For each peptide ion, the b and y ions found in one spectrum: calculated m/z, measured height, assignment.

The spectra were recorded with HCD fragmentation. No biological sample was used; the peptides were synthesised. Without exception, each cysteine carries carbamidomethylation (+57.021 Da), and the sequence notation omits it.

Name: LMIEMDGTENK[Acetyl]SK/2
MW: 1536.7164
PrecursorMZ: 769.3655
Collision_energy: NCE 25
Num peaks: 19
147.113 90 y1
234.145 150 y2
245.132 929 b2
358.216 260 b3
404.250 30 y3
487.258 360 b4
518.293 140 y4
526.240 40 y9^2
590.761 30 y10^2
618.299 40 b5
647.303 500 y11^2
712.823 110 y12^2
733.326 120 b6
748.384 130 y6
805.405 519 y7
920.432 809 y8
1051.472 899 y9
1180.515 999 y10
1293.599 699 y11

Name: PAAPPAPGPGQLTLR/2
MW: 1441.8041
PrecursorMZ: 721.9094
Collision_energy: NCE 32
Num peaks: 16
169.097 80 b2
175.119 20 y1
240.134 60 b3
337.187 60 b4
469.775 120 y9^2
505.277 60 b6
553.819 40 y11^2
602.346 999 y12^2
637.864 30 y13^2
784.468 10 y7
841.489 20 y8
938.542 260 y9
1009.579 40 y10
1106.632 170 y11
1203.684 80 y12
1274.722 10 y13

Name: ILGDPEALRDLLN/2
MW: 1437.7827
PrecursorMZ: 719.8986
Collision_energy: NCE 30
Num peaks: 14
133.061 340 y1
227.175 569 b2
246.145 140 y2
284.197 80 b3
399.224 300 b4
520.790 280 y9^2
540.788 100 b10^2
743.441 80 y6
814.478 80 y7
1040.573 999 y9
1080.568 140 b10
1155.600 80 y10
1193.652 80 b11
1212.622 470 y11

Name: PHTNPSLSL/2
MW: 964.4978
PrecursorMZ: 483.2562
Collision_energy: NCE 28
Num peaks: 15
132.102 360 y1
219.134 999 y2
235.119 160 b2
274.135 50 b5^2
317.651 150 b6^2
332.218 40 y3
336.167 40 b3
374.193 60 b7^2
417.709 150 b8^2
450.210 280 b4
516.303 90 y5
547.262 30 b5
634.294 340 b6
747.378 559 b7
834.410 200 b8

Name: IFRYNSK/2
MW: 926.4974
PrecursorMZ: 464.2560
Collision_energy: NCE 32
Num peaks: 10
147.113 719 y1
234.145 360 y2
261.160 100 b2
407.714 390 y6^2
417.261 230 b3
511.251 100 y4
667.352 360 y5
694.367 589 b5
781.399 420 b6
814.421 999 y6

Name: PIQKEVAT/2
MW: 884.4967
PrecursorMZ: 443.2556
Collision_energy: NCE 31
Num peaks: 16
120.066 999 y1
191.103 360 y2
211.144 470 b2
290.171 70 y3
298.674 110 b5^2
339.203 460 b3
348.208 150 b6^2
383.727 140 b7^2
419.214 30 y4
467.298 100 b4
547.309 240 y5
596.340 420 b5
675.367 360 y6
695.409 280 b6
766.446 190 b7
788.451 170 y7

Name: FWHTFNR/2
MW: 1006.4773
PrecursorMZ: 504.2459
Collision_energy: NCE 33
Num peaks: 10
175.119 410 y1
289.162 50 y2
334.155 40 b2
337.672 659 y5^2
430.712 120 y6^2
436.230 170 y3
471.214 130 b3
537.278 739 y4
674.337 999 y5
860.416 80 y6

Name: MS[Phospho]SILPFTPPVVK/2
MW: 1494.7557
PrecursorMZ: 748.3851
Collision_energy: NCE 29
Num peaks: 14
147.113 20 y1
246.181 10 y2
299.046 20 b2
442.766 50 y8^2
499.162 110 b4
499.308 30 y9^2
539.355 210 y5
612.246 10 b5
640.403 60 y6
787.471 40 y7
884.524 999 y8
997.608 170 y9
1110.692 10 y10
1197.724 10 y11

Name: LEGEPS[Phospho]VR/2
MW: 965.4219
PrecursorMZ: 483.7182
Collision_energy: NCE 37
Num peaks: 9
175.119 809 y1
243.134 999 b2
269.623 270 y4^2
274.187 440 y2
300.155 410 b3
441.186 40 y3
538.238 100 y4
724.303 150 y6
853.345 20 y7

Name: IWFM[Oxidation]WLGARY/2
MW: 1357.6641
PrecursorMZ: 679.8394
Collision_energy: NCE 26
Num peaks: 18
182.081 60 y1
300.171 539 b2
338.182 60 y2
409.219 50 y3
447.239 110 b3
466.241 390 y4
530.258 140 y8^2
579.325 170 y5
589.302 90 b9^2
594.274 120 b4
623.297 220 y9^2
765.404 310 y6
780.354 80 b5
893.438 70 b6
912.440 330 y7
950.459 20 b7
1059.508 999 y8
1245.587 110 y9

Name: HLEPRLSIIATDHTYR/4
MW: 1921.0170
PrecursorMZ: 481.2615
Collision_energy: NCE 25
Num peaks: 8
251.150 111 b2
288.648 222 y4^2
380.193 333 b3
439.230 222 y3
514.951 999 y13^3
557.965 111 y14^3
595.660 222 y15^3
673.875 111 b12^2

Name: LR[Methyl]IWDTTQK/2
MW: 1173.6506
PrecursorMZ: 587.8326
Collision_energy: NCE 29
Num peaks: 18
147.113 390 y1
275.171 190 y2
284.208 30 b2
349.703 10 b5^2
376.219 90 y3
397.292 20 b3
400.227 50 b6^2
450.751 20 b7^2
477.267 609 y4
514.780 20 b8^2
583.371 80 b4
592.294 20 y5
698.398 999 b5
778.373 50 y6
799.446 320 b6
891.457 110 y7
900.494 519 b7
1028.552 490 b8

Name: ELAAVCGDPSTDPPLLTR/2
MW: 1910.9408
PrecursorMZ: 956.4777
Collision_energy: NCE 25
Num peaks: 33
175.119 40 y1
243.134 50 b2
276.167 90 y2
314.171 120 b3
385.208 310 b4
389.251 90 y3
484.277 260 b5
502.335 10 y4
548.803 30 y10^2
599.388 50 y5
644.307 110 b6
696.440 999 y6
701.329 30 b7
714.843 100 y13^2
764.377 120 y14^2
799.896 80 y15^2
811.467 80 y7
816.356 250 b8
835.414 80 y16^2
912.515 40 y8
999.547 30 y9
1000.440 20 b10
1096.600 739 y10
1101.488 10 b11
1211.627 80 y11
1216.515 130 b12
1268.648 270 y12
1428.679 490 y13
1523.705 20 b15
1527.747 120 y14
1598.784 30 y15
1636.789 10 b16
1669.821 10 y16

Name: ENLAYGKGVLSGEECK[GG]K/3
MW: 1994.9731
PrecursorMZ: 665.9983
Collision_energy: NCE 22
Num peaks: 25
147.113 20 y1
244.093 120 b2
275.144 10 y3^2
339.666 10 y4^2
357.177 400 b3
428.214 999 b4
432.698 20 y6^2
476.214 50 y7^2
532.756 50 y8^2
549.281 20 y3
591.277 789 b5
648.299 80 b6
678.324 30 y4
703.359 100 y12^2
776.394 10 b7
784.891 180 y13^2
807.367 20 y5
820.409 250 y14^2
864.388 70 y6
876.951 130 y15^2
932.484 20 b9
933.973 10 y16^2
951.420 100 y7
1045.568 20 b10
1064.504 30 y8